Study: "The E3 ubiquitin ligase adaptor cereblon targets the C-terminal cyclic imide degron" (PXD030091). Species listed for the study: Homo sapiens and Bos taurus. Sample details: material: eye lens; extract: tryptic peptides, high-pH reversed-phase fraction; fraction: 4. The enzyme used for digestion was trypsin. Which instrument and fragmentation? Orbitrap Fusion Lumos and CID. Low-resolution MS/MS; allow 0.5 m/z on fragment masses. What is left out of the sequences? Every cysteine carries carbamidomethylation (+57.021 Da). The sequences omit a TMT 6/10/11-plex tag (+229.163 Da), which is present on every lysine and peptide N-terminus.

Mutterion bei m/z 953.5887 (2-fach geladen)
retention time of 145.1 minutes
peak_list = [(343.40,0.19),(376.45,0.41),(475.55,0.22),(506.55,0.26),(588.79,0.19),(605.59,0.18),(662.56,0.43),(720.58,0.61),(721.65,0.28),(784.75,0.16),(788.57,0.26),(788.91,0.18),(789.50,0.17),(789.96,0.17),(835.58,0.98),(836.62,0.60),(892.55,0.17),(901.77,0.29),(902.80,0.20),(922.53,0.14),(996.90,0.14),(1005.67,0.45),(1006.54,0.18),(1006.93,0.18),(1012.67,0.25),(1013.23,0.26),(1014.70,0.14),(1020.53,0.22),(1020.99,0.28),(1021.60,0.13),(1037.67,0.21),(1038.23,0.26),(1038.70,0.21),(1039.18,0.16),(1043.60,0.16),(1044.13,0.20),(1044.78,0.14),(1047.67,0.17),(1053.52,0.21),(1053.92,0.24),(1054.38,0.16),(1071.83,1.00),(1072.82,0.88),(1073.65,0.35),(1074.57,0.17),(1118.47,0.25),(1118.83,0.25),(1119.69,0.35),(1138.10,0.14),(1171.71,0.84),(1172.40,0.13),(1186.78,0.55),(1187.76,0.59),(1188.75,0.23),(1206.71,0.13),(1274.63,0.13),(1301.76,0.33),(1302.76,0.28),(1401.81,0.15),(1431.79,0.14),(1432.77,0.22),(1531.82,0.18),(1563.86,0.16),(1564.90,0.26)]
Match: IYVDDGLISLLVK
Est. probability: 0.99
Molecular formula: C84[13C]8H154N16[15N]2O24
Monoisotopic mass: 1905.1592 Da
Backbone bonds with an ion: 11 of 12
Stretches of unproven order: S9-L10
Ions assigned:
y8: 1071.83
b5: 835.58
b4: 720.58
b5 13C: 836.62
b9-H2O: 1187.76
y9: 1186.78
b7: 1005.67
y1: 376.45
y10: 1301.76
y6: 901.77
b4 13C: 721.65
y10 13C: 1302.76
b2: 506.55
y5: 788.57
b8: 1118.83
y8-H2O: 1053.92
b9-H2O 13C: 1188.75
y2: 475.55
y6 13C: 902.80
b1: 343.40
y3: 588.79
b7 13C: 1006.54
b3: 605.59
b6: 892.55
y12: 1563.86
b11: 1431.79
y7: 1014.70
y7-H2O: 996.90